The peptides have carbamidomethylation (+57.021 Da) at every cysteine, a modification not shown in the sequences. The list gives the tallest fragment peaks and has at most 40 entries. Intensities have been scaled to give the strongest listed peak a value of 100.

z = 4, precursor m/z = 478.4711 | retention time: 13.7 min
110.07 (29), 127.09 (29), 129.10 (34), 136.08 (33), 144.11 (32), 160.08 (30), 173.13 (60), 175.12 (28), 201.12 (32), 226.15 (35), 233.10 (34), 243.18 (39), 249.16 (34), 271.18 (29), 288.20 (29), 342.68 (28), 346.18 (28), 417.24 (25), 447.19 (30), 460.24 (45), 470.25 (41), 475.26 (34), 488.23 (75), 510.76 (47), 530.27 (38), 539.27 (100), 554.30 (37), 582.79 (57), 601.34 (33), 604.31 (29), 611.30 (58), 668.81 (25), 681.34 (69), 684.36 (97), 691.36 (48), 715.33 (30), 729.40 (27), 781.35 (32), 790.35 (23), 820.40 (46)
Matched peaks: 110.07: imm. H, 173.13: TV-CO internal, 175.12: y1, 201.12: TV internal, 233.10: b2, 271.18: y2-NH3, 288.20: y2, 346.18: y5++, 417.24: y3, 447.19: b4, 460.24: y7++, 510.76: y8++, 530.27: y9-H2O++, 539.27: y9++, 554.30: y4, 582.79: y10++, 611.30: y11++, 668.81: y12++, 691.36: y5, 781.35: y14-H2O++, 790.35: y14++, 820.40: y6
Best hit: MTVDQDGSGTVEHHELR
Confidence: almost certain
Modified residues: none | Theoretical neutral mass: 1909.8588 Da | Error: -1.9 ppm | Bonds covered: 15 of 16 | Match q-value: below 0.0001 | From protein: Grancalcin (GCA, P28676) | Organism: Homo sapiens | Neutral mass: 1909.855 Da | Specificity: one end was not made by the enzyme | Order not shown by the fragments: M1-T2

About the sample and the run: Organism of origin: Homo sapiens. The sample: material: colon biopsy tissue; clinical group: severe ulcerative colitis; treatment: none (no infliximab history). The protein sample was treated with trypsin for digestion. Note that the data were acquired on Orbitrap Exploris 480 with HCD fragmentation.